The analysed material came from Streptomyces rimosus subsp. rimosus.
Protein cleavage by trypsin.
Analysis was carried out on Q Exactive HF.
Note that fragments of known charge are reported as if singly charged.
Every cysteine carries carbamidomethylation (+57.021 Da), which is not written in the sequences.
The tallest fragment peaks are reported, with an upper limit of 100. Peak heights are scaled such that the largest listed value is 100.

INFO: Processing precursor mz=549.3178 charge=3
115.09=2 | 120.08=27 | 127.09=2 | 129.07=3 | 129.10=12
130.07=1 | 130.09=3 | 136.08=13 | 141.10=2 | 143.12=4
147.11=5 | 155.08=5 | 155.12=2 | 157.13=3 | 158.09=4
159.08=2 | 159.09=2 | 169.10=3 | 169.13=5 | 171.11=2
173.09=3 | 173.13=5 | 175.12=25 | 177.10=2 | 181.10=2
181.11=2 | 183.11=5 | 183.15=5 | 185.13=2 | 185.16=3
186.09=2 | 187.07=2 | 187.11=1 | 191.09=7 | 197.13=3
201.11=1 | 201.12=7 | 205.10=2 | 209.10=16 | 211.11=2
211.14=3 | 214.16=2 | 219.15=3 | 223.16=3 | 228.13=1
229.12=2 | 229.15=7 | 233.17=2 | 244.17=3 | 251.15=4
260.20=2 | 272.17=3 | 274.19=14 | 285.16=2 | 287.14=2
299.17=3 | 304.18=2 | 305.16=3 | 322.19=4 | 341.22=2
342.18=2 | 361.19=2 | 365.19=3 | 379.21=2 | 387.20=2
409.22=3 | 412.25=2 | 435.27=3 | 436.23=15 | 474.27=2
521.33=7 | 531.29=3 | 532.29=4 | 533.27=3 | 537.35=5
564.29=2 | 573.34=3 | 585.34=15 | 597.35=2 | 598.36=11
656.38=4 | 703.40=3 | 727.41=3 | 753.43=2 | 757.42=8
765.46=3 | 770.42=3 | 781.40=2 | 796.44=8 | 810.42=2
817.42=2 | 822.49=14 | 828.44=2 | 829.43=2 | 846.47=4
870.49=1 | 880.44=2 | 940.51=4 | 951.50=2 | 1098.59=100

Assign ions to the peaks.
175.12 [y1], 274.19 [y2], 585.34 [y5], 656.38 [y6], 727.41 [y7], 537.35 [b5], 765.46 [b7], 822.49 [b8], 158.09 [y1-17]

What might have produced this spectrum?
RPVALLDGPAAPVDVR (0.99)

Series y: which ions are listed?
y1, y2, y5, y6 and y7.

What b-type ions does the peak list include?
b5, b7 and b8.